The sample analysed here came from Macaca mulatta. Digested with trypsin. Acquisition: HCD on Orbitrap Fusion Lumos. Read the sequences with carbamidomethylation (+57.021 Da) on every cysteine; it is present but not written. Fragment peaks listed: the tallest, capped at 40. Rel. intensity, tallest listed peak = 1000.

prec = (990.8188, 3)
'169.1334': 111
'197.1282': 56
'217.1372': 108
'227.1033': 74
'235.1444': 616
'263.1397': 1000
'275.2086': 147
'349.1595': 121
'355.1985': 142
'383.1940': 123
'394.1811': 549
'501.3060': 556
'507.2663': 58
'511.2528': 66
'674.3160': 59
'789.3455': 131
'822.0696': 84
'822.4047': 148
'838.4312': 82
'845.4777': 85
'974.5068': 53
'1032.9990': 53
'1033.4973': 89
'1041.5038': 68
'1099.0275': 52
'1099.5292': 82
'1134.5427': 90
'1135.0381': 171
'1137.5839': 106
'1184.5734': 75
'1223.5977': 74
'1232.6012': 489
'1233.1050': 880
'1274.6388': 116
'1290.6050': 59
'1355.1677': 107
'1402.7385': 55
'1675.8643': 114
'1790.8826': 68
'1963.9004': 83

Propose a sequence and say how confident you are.
YVMLPVADQYN[Deamidated]CIKHYEGSTVPEKK
How sure: 0.95

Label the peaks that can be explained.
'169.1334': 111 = int PV-CO
'197.1282': 56 = int PV
'217.1372': 108 = unknown
'227.1033': 74 = int PE
'235.1444': 616 = a2
'263.1397': 1000 = b2
'275.2086': 147 = y2
'349.1595': 121 = unknown
'355.1985': 142 = int PEK
'383.1940': 123 = int PVAD
'394.1811': 549 = b3
'501.3060': 556 = y4
'507.2663': 58 = b4
'511.2528': 66 = int PVADQ
'674.3160': 59 = int PVADQY
'789.3455': 131 = unknown
'822.0696': 84 = unknown
'822.4047': 148 = unknown
'838.4312': 82 = y14^2
'845.4777': 85 = y8
'974.5068': 53 = unknown
'1032.9990': 53 = y17-NH3^2
'1033.4973': 89 = y17-NH3^2 isotope
'1041.5038': 68 = y17^2
'1099.0275': 52 = y18^2
'1099.5292': 82 = y18^2 isotope
'1134.5427': 90 = y19^2
'1135.0381': 171 = y19^2 isotope
'1137.5839': 106 = y10
'1184.5734': 75 = unknown
'1223.5977': 74 = y21-H2O^2
'1232.6012': 489 = y21^2
'1233.1050': 880 = y21^2 isotope
'1274.6388': 116 = y11
'1290.6050': 59 = unknown
'1355.1677': 107 = unknown
'1402.7385': 55 = y12
'1675.8643': 114 = y14
'1790.8826': 68 = y15
'1963.9004': 83 = unknown

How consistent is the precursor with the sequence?
m/z calculated: 990.8174. Resulting error: +1.4 ppm.

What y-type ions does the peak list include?
y2, y4, y8, y10, y11, y12, y14, y15, y17, y18, y19 and y21.

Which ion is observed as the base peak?
Ion b2 is the peak at m/z 263.1397: the first 2 residues (YV), charge 1+.